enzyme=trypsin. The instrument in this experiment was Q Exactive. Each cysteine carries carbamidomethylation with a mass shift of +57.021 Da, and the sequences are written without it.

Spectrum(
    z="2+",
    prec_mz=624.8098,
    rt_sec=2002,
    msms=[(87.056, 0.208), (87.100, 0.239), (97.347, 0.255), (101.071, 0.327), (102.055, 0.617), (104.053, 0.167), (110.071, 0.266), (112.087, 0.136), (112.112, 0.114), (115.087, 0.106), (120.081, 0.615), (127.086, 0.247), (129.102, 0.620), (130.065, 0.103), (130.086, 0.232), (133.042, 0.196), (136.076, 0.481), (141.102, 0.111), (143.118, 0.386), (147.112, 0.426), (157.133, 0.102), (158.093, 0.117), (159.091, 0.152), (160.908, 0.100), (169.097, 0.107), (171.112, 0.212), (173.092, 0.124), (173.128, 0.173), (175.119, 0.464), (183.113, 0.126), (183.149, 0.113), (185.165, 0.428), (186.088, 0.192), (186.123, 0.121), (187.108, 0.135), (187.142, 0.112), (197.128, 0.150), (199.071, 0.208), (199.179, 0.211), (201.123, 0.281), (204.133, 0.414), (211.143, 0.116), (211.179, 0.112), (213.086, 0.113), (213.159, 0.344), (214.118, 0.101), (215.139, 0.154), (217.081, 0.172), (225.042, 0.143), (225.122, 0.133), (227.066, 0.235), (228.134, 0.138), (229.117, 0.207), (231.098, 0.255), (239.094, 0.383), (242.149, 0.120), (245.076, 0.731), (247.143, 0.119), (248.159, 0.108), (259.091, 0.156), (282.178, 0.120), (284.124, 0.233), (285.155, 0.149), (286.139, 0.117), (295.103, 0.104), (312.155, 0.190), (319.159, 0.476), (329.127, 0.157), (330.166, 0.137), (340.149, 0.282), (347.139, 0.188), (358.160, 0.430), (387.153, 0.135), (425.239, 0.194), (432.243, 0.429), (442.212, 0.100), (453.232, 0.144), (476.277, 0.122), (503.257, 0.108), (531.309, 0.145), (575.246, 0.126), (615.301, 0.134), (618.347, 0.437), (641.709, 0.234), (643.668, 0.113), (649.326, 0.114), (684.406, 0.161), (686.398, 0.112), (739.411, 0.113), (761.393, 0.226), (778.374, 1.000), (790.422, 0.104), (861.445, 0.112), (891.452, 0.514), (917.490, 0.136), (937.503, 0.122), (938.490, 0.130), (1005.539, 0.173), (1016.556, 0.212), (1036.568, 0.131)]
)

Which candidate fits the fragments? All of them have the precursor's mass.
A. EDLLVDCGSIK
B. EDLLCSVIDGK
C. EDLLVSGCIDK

B

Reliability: 99%
Peak identities:
102.055	a_1
129.102	y_1-H2O
130.086	y_1-NH3
133.042	C(cam) immonium
147.112	y_1
186.123	y_2-H2O
187.108	y_2-NH3
204.133	y_2
217.081	a_2
227.066	b_2-H2O
245.076	b_2
286.139	internal-IDG
319.159	y_3
329.127	internal-CSV-H2O
330.166	a_3
340.149	b_3-H2O
347.139	internal-CSV
358.160	b_3
432.243	y_4
453.232	b_4-H2O
531.309	y_5
618.347	y_6
778.374	y_7
891.452	y_8